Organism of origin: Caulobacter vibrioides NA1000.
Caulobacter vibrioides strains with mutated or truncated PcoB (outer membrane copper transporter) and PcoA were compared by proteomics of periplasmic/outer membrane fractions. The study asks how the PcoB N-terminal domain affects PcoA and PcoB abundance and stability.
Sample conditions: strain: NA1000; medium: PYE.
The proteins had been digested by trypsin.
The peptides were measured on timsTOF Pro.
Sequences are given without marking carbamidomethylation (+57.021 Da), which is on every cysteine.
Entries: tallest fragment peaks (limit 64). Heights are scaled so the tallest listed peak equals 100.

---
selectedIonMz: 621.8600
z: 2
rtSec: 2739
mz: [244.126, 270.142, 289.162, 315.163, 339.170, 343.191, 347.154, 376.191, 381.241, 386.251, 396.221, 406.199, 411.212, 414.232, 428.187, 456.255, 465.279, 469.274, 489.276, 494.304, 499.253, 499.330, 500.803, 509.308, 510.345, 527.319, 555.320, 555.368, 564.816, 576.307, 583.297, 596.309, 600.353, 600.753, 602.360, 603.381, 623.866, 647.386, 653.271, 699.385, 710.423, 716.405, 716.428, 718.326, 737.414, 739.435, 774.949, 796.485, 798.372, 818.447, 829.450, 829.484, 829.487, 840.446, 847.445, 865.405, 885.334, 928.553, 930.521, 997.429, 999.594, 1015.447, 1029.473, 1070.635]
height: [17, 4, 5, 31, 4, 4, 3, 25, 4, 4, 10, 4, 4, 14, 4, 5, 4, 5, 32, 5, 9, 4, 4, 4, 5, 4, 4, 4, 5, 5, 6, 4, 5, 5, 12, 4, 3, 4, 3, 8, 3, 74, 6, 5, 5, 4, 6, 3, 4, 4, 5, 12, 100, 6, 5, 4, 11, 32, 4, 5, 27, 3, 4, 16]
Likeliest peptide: TAAAVINLLSGGR, probability 0.99
Modifications: none
Elemental formula: C53H95N17O17
Precursor error: -3.0 ppm
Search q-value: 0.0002
Species: Caulobacter vibrioides
Observed mass: 1241.705 Da
Order not shown by the fragments: T1-A2, G11-R13
Peak annotations: y8 = 829.49, y7 = 716.41, y5 = 489.28, y9 = 928.55, b4 = 315.16, y10 = 999.59, y4 = 376.19, b3 = 244.13, y11 = 1070.64, b5 = 414.23, y6 = 602.36, b5-18 = 396.22, y7-17 = 699.39, y3 = 289.16, b8-17 = 737.41, b6 = 527.32, b6-18 = 509.31